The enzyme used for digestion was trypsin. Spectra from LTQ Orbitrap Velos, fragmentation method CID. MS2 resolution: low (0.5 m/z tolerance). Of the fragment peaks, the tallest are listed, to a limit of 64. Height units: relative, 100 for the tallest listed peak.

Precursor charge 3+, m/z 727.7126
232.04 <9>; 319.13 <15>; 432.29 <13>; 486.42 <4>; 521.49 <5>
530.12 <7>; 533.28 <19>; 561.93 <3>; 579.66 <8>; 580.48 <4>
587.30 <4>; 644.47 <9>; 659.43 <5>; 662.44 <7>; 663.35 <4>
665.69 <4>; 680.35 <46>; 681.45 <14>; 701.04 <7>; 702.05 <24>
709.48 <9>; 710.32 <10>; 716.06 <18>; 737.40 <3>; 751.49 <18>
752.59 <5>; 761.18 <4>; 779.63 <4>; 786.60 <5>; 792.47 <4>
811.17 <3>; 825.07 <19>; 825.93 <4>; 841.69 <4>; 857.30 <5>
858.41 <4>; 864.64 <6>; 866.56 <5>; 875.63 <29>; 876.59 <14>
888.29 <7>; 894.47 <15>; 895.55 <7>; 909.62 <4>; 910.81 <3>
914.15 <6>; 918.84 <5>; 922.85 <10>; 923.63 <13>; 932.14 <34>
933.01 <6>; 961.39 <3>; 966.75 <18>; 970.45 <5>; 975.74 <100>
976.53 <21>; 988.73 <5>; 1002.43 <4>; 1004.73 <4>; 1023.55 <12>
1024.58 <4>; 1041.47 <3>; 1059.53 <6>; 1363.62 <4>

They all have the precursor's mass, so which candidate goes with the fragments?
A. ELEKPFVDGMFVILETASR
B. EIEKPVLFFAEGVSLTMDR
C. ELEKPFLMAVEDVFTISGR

Option C, ELEKPFLMAVEDVFTISGR. b and y ions that find a matching peak: 4 for A, 3 for B and 25 for C.

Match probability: 99%
Annotated peaks: y(2) (232.04), y(3) (319.13), y(4) (432.29), y(5) (533.28), y(6) (680.35), y(8) (894.47), y(9) (1023.55), y(10)(2+) (561.93), b(9) (1059.53), b(10)(2+) (579.66), b(11)(2+) (644.47), b(12)(2+) (702.05), b(13)(2+) (751.49), b(14)(2+) (825.07), b(15)(2+) (875.63), b(16)(2+) (932.14), b(17)(2+) (975.74), y(13)-H2O(2+) (710.32), b(15)-H2O(2+) (866.56), b(17)-H2O(2+) (966.75), y(6) 13C (681.45), y(8) 13C (895.55), y(9) 13C (1024.58)